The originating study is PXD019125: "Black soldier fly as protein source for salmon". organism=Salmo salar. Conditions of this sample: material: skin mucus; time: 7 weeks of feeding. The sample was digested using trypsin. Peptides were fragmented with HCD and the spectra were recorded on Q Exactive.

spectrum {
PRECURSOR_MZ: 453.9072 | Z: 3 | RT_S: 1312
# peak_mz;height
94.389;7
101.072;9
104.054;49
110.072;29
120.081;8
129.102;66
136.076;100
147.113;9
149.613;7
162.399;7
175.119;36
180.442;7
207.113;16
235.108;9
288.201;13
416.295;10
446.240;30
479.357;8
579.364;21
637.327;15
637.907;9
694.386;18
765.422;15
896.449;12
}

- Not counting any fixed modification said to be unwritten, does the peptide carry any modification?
  None.

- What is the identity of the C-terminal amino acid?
  Lysine (K).

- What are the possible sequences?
  KAYTMADYLRK - confident, 99%

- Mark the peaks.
  immonium Y	136.076
y1-H2O	129.102
immonium M	104.054
b4-H2O	446.240
y4	579.364
y5	694.386
AY-CO internal	207.113
y6	765.422
y7	896.449
y3	416.295
y1	147.113
AY internal	235.108

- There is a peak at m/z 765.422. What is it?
  m/z 765.422 is labelled y6, which refers to the last 6 residues (ADYLRK), charge 1+.

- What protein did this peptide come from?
  Profilin (PROF2, B5X4T2), residues 126 to 136.

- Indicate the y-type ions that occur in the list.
  y1, y3, y4, y5, y6 and y7.

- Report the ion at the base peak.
  m/z 136.076, ion immonium Y, the immonium ion of tyrosine.